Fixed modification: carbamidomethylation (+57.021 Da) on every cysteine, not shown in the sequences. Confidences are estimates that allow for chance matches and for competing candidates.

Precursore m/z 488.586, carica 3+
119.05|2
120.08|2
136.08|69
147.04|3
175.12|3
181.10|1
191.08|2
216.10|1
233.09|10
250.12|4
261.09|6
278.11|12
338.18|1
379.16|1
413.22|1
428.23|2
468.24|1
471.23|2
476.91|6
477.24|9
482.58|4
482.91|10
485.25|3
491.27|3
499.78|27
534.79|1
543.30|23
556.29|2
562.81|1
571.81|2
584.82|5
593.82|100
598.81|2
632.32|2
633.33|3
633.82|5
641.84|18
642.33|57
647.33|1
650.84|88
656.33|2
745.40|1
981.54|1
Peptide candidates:
* YNTSPRIFFYR, 99%
Theoretical neutral mass: 1462.7357 Da
Bonds covered: 9 of 10
Order not shown by the fragments: P5-R6
Peaks accounted for: immonium F 120.08 | immonium Y 136.08 | y1 175.12 | internal-NT 216.10 | a2 250.12 | b2-NH3 261.09 | b2 278.11 | y2 338.18 | b3 379.16 | precursor-H2O+++ 482.58 | precursor-NH3+++ 482.91 | y3 485.25 | y7-NH3++ 491.27 | y7++ 499.78 | y8-NH3++ 534.79 | y8++ 543.30 | y9-H2O++ 584.82 | y9++ 593.82 | y4 632.32 | y10-H2O++ 641.84 | y10-NH3++ 642.33 | y10++ 650.84 | y5 745.40

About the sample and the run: Sample details: run type: standard. Fragmentation = HCD. Material: synthetic peptides.